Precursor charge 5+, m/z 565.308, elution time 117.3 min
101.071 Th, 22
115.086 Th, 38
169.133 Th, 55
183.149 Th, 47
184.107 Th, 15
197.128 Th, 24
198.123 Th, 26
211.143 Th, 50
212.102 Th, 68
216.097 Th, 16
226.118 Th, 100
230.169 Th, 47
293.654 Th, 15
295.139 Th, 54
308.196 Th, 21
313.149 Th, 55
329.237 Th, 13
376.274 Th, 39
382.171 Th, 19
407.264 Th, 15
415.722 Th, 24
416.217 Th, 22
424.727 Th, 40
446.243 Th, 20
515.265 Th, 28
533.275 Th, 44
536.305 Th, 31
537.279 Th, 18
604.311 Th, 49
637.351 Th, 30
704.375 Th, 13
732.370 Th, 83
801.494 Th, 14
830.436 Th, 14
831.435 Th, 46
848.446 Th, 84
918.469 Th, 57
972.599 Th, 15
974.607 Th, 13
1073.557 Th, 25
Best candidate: [+229.1629]-SESAQVSPNTIPLPVPQPNTC[+57.0215]K[+229.1629] (confidence 99%)
Calculated mass: 2821.5050 Da; Intensity explained: 91%; Source protein: Fibulin-2 (Fbln2, P37889); Residues: 653-674; Taxon: Mus musculus; Measured neutral mass: 2821.504 Da; Residues the ladder does not order: S1-E2, P8-V15, P16-Q17, P18-N19
Annotated peaks:
101.071 imm. Q
169.133 internal PV-28
183.149 internal IP-28
184.107 internal PN-28
197.128 internal PV
198.123 internal PQ-28
211.143 internal IP
212.102 internal PN
216.097 internal NT
226.118 internal PQ
230.169 intact tag
295.139 internal PNT-18
308.196 internal PLP
313.149 internal PNT
376.274 y1
407.264 internal PLPV
415.722 y5-18^2+
416.217 y5-17^2+
424.727 y5^2+
446.243 b2
515.265 b3-18
533.275 b3
536.305 y2
537.279 y7^2+
604.311 b4
637.351 y3
704.375 a5
732.370 b5
830.436 y5-18
831.435 b6
848.446 y5
918.469 b7
1073.557 y7

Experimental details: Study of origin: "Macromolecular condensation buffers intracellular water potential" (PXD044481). The sample was sourced from Mus musculus. Lysis in urea, Lys-C/trypsin digestion, TMT10plex labelling, pooled, basic pH reverse-phase fractionation into 18 fractions, nanoLC-MS/MS on Q Exactive Plus, data-dependent acquisition. The sample: material: primary lung fibroblasts; tmt channels: control, hypoosmotic, hyperosmotic, low temperature, high temperature (duplicates) mixed in one run. Proteolysis was carried out with trypsin. Fragmentation: HCD.